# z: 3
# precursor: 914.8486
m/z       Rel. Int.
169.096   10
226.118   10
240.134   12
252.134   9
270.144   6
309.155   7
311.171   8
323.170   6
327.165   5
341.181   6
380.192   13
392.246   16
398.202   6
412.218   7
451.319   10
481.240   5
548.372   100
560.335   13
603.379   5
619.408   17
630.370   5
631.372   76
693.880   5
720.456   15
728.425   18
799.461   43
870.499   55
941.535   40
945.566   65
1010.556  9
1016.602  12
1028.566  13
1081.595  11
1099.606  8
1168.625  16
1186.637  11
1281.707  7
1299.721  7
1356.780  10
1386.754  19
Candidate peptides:
1) (tmtpro)-SPAAPAAASASLSPATAAPQTAPK(tmtpro) (confidence 0.99)
Formula: C108[13C]14H202N28[15N]4O38 | Theoretical neutral mass: 2741.5209 Da | Precursor error: +1.1 ppm | Share of listed intensity explained: 96% | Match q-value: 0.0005 | Taxon: Mus musculus | Precursor neutral mass: 2741.524 Da
What each peak is: 169.096 int. PA, 226.118 int. PQ, 240.134 int. PAA, 252.134 int. PAT-H2O, 270.144 int. PAT, 309.155 int. PQT-H2O, 311.171 int. AAPA, 327.165 int. PQT, 341.181 int. PATA, 392.246 b(1), 398.202 int. APQT, 412.218 int. PATAA, 451.319 y(1), 548.372 y(2), 560.335 b(3), 603.379 a(4), 619.408 y(3), 630.370 y(10)^2, 631.372 b(4), 720.456 y(4), 728.425 b(5), 799.461 b(6), 870.499 b(7), 941.535 b(8), 945.566 y(6), 1010.556 b(9)-H2O, 1016.602 y(7), 1028.566 b(9), 1081.595 b(10)-H2O, 1099.606 b(10), 1168.625 b(11)-H2O, 1186.637 b(11), 1281.707 b(12)-H2O, 1299.721 b(12), 1356.780 y(11), 1386.754 b(13)

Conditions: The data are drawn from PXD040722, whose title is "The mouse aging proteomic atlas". Sample source (organism): Mus musculus. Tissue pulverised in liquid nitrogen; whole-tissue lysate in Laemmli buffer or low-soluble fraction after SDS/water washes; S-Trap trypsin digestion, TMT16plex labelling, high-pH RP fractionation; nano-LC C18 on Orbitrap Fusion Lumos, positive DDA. Recorded for this sample: strain: C57BL/6J; genotype: wild type; mixed in run: ages 6, 15, 24 and 30 months. Proteolysis was carried out with trypsin. Mass spectrometer: Orbitrap Fusion Lumos.